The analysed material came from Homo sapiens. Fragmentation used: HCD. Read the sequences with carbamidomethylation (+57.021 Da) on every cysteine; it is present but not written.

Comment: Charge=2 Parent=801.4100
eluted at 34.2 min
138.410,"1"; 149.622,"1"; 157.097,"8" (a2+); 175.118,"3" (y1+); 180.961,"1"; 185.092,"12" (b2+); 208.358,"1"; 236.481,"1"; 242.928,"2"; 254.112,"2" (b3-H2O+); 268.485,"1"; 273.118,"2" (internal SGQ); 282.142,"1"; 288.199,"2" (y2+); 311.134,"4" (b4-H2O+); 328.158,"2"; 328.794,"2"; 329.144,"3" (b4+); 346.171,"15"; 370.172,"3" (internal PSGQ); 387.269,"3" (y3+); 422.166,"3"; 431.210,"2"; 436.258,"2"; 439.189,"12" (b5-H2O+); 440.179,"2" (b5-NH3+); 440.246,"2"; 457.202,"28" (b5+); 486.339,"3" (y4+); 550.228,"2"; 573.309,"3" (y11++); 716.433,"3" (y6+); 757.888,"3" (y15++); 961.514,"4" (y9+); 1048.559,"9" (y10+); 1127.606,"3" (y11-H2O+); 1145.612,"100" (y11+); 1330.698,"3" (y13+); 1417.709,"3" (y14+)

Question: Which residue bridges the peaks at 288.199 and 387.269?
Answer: gap=99.070; residue=valine (V); residue mass=99.068

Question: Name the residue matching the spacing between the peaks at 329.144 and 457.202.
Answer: The interval measures 128.058 and matches glutamine (Q), residue mass 128.059.

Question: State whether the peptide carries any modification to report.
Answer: No, none to report.

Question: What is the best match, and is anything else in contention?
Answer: {"SPSGQPSSSATEVVLR": 0.99}

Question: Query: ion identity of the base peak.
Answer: That peak, m/z 1145.612, is y11+: the last 11 residues (PSSSATEVVLR), charge 1+.